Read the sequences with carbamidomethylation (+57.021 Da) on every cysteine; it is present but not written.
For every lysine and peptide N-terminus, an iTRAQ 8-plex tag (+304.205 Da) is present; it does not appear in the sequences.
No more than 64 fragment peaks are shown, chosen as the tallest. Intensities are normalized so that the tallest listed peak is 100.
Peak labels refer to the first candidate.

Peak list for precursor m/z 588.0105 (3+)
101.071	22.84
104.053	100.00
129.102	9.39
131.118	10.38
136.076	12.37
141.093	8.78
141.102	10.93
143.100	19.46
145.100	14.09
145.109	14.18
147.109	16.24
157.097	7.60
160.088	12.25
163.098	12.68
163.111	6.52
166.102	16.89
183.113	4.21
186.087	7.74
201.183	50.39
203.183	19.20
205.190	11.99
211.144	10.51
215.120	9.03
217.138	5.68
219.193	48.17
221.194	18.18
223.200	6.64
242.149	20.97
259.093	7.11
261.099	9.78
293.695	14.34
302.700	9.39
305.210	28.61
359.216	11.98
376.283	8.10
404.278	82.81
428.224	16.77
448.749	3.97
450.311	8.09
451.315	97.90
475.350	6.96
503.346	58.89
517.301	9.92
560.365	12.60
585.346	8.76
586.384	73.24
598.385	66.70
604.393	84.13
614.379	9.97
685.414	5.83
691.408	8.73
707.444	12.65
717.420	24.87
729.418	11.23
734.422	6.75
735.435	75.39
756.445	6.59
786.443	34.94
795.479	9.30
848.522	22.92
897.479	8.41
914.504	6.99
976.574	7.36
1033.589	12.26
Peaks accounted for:
451.315: y1
598.385: y2
729.418: y3
786.443: y4
914.504: y5
404.278: b1
503.346: b2
604.393: b3
735.435: b4
848.522: b5
976.574: b6
1033.589: b7
897.479: y5-NH3
586.384: b3-H2O
717.420: b4-H2O
376.283: a1
475.350: a2
186.087: int(QG)
242.149: int(LQ)
101.071: Imm-Q
104.053: Imm-M
305.210: cleaved tag
Assignment: VVTMLQGMFK
Probability correct: 99%
Formula: C66[13C]14H136N18[15N]2O19S2
Monoisotopic mass: 1761.0142 Da
Explained intensity: 62%
Observed mass: 1761.010 Da
Order not shown by the fragments: none

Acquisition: The sample was obtained from Prorocentrum donghaiense. Sample conditions: material: cells; medium: K medium in filtered seawater (30 psu); itraq mix: 19, 22, 25 and 28 °C, two biological replicates each. For digestion, trypsin was used. The peptide ions were fragmented by HCD; the mass spectrometer was Q Exactive.